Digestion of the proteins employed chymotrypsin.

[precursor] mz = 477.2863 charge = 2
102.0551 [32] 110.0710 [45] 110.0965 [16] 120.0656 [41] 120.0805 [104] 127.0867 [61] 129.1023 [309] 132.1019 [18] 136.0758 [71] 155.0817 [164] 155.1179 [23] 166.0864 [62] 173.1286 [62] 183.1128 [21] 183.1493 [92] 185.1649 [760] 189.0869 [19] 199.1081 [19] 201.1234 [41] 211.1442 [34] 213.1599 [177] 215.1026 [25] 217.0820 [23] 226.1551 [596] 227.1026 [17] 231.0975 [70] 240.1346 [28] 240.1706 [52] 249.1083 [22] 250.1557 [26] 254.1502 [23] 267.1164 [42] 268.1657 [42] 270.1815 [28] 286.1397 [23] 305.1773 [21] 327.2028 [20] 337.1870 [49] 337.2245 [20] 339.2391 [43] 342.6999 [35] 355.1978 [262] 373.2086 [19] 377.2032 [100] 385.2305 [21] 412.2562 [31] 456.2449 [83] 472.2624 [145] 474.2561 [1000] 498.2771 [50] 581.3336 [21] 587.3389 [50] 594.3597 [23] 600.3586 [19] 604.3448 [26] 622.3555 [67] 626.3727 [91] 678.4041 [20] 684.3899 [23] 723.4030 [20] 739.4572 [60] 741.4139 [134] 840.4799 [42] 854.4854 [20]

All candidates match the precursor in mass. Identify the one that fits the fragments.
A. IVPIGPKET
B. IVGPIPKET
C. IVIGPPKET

The answer is B. The matched b and y ions number 7 for A, 11 for B and 7 for C.

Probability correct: 99%
Assignments:
y1-H2O: 102.0551
y1: 120.0656
internal GP-CO: 127.0867
internal GP: 155.0817
internal PI-CO: 183.1493
a2: 185.1649
internal PI: 211.1442
b2: 213.1599
internal PK: 226.1551
y2-H2O: 231.0975
y2: 249.1083
internal VGP: 254.1502
internal GPI: 268.1657
b3: 270.1815
internal PKE-H2O: 337.1870
internal IPK: 339.2391
y6++: 342.6999
internal PKE: 355.1978
y3: 377.2032
y4-H2O: 456.2449
y4: 474.2561
y5: 587.3389
y6: 684.3899
y7-H2O: 723.4030
y7: 741.4139
y8: 840.4799